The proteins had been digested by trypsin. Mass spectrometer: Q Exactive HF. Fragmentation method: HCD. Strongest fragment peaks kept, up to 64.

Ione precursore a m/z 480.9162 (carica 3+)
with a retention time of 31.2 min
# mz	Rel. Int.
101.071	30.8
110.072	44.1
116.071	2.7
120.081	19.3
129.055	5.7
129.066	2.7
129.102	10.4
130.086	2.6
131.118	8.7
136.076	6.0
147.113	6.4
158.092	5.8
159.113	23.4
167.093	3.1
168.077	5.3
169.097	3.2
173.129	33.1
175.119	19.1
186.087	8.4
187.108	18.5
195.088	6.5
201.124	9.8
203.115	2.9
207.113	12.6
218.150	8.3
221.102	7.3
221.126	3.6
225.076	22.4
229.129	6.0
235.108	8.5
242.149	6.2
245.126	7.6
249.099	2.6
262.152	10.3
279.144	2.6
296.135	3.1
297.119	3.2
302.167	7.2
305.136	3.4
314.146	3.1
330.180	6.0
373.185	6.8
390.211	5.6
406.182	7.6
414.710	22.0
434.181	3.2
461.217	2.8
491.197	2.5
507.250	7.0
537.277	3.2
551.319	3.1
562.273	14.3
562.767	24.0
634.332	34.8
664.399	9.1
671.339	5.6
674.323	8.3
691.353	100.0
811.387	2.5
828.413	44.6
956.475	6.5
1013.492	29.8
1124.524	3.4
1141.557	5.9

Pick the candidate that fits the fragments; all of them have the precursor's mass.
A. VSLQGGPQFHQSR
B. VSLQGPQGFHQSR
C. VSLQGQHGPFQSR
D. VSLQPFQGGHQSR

The answer is C, VSLQGQHGPFQSR. b and y ions matched to peaks: 9 for A, 9 for B, 14 for C and 8 for D.

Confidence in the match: 99%
Fragment ions: {"101.071": "imm Q", "110.072": "imm H", "120.081": "imm F", "158.092": "y1-17", "159.113": "a2", "167.093": "internal HG-28", "169.097": "b2-18", "173.129": "internal SL-28", "175.119": "y1", "186.087": "internal QG", "187.108": "b2", "195.088": "internal HG", "201.124": "internal SL", "242.149": "internal LQ", "245.126": "y2-17", "262.152": "y2", "314.146": "internal QGQ", "373.185": "y3-17", "390.211": "y3", "414.710": "y7^2+", "507.250": "y9^2+", "537.277": "y4", "562.273": "y10-18^2+", "562.767": "y10-17^2+", "634.332": "y5", "671.339": "y12^2+", "674.323": "y6-17", "691.353": "y6", "811.387": "y7-17", "828.413": "y7", "956.475": "y8", "1013.492": "y9", "1124.524": "y10-17", "1141.557": "y10"}